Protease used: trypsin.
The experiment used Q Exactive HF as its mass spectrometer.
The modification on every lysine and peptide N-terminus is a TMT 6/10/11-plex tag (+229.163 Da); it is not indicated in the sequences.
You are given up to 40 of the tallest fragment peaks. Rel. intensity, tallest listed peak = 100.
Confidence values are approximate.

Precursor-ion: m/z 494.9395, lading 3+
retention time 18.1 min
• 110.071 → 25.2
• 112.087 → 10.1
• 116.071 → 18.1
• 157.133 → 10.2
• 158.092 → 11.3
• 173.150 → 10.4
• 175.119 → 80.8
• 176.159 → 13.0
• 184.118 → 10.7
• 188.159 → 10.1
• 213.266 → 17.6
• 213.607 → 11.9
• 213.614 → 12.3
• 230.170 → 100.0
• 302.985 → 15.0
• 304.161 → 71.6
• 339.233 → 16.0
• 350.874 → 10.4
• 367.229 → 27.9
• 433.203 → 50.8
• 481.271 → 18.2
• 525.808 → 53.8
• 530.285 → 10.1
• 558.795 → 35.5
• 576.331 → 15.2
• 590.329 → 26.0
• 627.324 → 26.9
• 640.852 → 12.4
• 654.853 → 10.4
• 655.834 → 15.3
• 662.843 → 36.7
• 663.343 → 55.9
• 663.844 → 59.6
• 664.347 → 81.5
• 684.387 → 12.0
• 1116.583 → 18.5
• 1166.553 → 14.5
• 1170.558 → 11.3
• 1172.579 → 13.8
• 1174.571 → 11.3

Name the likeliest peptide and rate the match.
HGGPKDEER (0.99)

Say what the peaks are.
m/z 230.170: intact tag
m/z 175.119: y1
m/z 304.161: y2
m/z 525.808: b6^2
m/z 433.203: y3
m/z 558.795: y8^2
m/z 367.229: b1
m/z 590.329: b7^2
m/z 110.071: imm(H)
m/z 1116.583: y8
m/z 481.271: b3
m/z 339.233: a1
m/z 158.092: y1-17
m/z 184.118: b1^2
m/z 654.853: b8^2
m/z 112.087: imm(R-17)
m/z 530.285: y7^2

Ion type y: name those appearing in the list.
y1, y2, y3, y7 and y8.

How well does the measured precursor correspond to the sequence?
Against the calculated m/z of 494.9404, the error is -1.7 ppm.

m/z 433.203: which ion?
Assignment for m/z 433.203: y3, i.e. the last 3 residues (EER), charge 1+.